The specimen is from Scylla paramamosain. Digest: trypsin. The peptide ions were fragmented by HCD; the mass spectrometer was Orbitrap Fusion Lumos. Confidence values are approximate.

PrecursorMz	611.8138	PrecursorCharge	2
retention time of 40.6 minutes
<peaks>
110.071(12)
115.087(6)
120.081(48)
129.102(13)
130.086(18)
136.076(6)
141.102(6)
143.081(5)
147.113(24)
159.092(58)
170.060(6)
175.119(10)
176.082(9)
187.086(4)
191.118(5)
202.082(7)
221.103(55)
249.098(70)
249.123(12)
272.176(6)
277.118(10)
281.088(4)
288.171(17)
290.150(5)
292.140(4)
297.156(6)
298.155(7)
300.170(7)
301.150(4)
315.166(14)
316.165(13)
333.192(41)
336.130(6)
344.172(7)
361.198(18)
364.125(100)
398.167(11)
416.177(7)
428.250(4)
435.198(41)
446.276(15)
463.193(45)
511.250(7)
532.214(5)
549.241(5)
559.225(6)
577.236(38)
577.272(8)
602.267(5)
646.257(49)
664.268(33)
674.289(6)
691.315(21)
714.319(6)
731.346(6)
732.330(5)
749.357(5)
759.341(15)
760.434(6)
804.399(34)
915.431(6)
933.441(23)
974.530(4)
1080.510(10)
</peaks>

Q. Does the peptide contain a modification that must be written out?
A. Yes, as follows: cyclisation to pyroglutamate on the N-terminus.

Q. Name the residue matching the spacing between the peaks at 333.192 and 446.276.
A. The separation is 113.084, consistent with leucine or isoleucine (L/I) at residue mass 113.084.

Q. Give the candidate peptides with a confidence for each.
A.
* [-17.0265]-QHDVNSILWK [99%]

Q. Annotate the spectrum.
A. {"147.11": "y1", "333.19": "y2", "446.28": "y3", "760.43": "y6", "974.53": "y8", "249.10": "b2", "364.13": "b3", "463.19": "b4", "577.24": "b5", "664.27": "b6", "129.10": "y1-H2O", "130.09": "y1-NH3", "316.17": "y2-NH3", "559.23": "b5-H2O", "646.26": "b6-H2O", "759.34": "b7-H2O", "221.10": "a2", "336.13": "a3", "435.20": "a4", "549.24": "a5", "202.08": "int(NS)", "272.18": "int(LW-CO)", "297.16": "int(NSI-H2O)", "300.17": "int(LW)", "301.15": "int(VNS)", "315.17": "int(NSI)", "416.18": "int(DVNS)", "428.25": "int(NSIL)", "110.07": "imm. H", "159.09": "imm. W"}
Probable co-eluting peptide: AAFELNSEWR (2+), giving b2 143.08, y1 175.12, b3 290.15, y2 361.20, y4 577.27, y5 691.32, y6 804.40, y7 933.44, y8 1080.51